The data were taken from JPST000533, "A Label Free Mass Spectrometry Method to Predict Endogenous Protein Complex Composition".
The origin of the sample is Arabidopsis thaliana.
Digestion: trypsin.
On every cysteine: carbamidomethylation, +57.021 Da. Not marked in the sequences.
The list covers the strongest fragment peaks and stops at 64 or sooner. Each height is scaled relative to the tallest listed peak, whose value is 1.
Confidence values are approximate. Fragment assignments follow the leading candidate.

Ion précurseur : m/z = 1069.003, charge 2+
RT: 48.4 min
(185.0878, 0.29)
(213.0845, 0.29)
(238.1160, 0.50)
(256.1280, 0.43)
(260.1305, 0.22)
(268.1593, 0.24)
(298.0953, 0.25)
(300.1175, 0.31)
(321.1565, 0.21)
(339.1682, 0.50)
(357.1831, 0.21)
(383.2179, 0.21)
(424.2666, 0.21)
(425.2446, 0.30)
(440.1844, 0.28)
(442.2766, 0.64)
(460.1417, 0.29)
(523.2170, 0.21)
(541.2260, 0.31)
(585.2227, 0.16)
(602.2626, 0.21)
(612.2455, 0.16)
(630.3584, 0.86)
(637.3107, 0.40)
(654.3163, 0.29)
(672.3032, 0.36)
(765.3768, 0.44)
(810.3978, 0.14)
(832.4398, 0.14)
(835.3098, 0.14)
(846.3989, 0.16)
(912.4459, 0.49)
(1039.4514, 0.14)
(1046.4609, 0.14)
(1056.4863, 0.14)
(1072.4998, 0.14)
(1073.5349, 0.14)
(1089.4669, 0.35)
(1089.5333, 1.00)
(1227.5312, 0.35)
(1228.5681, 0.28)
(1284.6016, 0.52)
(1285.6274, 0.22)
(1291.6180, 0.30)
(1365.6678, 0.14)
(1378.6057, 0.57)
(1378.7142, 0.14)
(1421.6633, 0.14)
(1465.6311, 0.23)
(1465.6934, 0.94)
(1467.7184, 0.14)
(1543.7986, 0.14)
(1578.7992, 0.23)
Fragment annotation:
238.12,int PSA-H2O
256.13,int PSA
300.12,b3+
424.27,y4-H2O+
425.24,y4-NH3+
440.18,b5-H2O+
442.28,y4+
541.23,b6-H2O+
630.36,y6+
654.32,b7-H2O+
846.40,b9+
1291.62,y12+
1378.61,y13+
1465.63,y14+
Call: SDPSATLSSTTPCSDSTPLGR (prob. 90%)
Mods: only the fixed ones; Chemical formula: C85H141N25O37S; Explained intensity: 33%